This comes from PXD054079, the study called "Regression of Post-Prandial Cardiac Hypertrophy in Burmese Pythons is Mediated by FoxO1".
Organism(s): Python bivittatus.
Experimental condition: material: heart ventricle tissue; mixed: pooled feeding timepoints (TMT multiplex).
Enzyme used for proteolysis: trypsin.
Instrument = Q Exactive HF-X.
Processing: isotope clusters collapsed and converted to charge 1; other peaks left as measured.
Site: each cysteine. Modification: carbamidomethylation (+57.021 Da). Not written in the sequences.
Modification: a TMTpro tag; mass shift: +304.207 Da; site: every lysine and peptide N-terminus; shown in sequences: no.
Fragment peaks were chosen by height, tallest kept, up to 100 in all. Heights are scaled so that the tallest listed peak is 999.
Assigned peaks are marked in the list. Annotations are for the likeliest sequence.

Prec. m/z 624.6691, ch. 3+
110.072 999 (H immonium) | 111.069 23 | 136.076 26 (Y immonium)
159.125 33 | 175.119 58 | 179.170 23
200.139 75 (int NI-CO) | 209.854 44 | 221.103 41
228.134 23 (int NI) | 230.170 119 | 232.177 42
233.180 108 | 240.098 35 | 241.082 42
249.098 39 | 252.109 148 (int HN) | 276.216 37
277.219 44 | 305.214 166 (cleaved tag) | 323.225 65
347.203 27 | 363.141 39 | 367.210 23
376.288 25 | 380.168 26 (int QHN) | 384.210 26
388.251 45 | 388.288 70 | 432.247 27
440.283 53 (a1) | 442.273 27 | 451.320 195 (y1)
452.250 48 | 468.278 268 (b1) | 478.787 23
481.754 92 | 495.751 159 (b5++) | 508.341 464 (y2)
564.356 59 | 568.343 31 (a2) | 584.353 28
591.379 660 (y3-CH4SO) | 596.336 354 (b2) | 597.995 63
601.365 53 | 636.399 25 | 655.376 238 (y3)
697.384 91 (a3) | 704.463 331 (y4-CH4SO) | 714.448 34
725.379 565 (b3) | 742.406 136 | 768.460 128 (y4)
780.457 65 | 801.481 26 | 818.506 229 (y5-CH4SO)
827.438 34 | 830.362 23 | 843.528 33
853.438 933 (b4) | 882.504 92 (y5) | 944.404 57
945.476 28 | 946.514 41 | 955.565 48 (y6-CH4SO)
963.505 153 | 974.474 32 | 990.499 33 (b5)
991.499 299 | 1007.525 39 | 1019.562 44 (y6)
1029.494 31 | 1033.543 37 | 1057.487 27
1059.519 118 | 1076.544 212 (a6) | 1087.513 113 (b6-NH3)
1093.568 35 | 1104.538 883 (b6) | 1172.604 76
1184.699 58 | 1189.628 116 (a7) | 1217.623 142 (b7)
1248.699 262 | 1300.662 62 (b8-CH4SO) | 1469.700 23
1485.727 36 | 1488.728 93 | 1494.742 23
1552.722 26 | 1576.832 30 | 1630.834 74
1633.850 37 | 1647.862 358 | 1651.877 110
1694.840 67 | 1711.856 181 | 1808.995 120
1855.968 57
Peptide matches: {"YQEQHNIM[+15.9949]GK": "99%"}
Modifications: oxidation on M8
Matched intensity: 65%
Backbone bonds with an ion: 9 of 9
Protein: Peroxisomal biogenesis factor 19 (PEX19, A0A9F5IWJ9)
Residues whose order the peaks leave open: none